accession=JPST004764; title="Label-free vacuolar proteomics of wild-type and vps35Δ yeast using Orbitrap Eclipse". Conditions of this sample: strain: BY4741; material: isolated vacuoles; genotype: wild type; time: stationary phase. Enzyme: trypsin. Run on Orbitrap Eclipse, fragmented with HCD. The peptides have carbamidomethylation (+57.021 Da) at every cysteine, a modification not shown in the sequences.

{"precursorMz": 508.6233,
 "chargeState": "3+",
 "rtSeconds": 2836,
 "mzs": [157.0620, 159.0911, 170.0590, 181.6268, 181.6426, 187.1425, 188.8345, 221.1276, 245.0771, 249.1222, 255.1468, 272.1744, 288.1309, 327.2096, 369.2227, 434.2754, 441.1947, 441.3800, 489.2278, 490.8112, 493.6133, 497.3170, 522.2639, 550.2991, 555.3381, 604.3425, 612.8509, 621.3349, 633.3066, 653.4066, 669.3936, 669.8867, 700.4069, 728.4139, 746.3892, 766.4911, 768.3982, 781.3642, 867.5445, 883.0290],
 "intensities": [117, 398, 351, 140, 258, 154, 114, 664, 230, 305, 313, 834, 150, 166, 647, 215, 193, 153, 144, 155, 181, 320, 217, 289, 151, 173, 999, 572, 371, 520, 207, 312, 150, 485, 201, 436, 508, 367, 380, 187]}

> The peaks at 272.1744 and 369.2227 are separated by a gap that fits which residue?
Observed 97.0483, residue mass 97.0528, matched to proline (P).

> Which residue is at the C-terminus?
R, that is, arginine.

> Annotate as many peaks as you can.
mz,ion
272.1744,y_2
369.2227,y_3
497.3170,y_4
653.4066,y_6
327.2096,y_6++
766.4911,y_7
867.5445,y_8
434.2754,y_8++
490.8112,y_9++
555.3381,y_10++
612.8509,y_11++
669.3936,y_12++
255.1468,y_2-NH3
604.3425,y_11-NH3++
245.0771,int. DE
159.0911,W immonium

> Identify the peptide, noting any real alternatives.
WIDELTLGVKPPR
Estimated confidence: 0.99
Not ruled out: n/a

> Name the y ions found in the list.
y2, y3, y4, y6, y7, y8, y9, y10, y11 and y12.

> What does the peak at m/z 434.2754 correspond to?
The ion y_8++ gives the peak at m/z 434.2754; it corresponds to the last 8 residues (TLGVKPPR), charge 2+.

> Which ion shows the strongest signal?
Peak m/z 612.8509 -> y_11++: the last 11 residues (DELTLGVKPPR), charge 2+.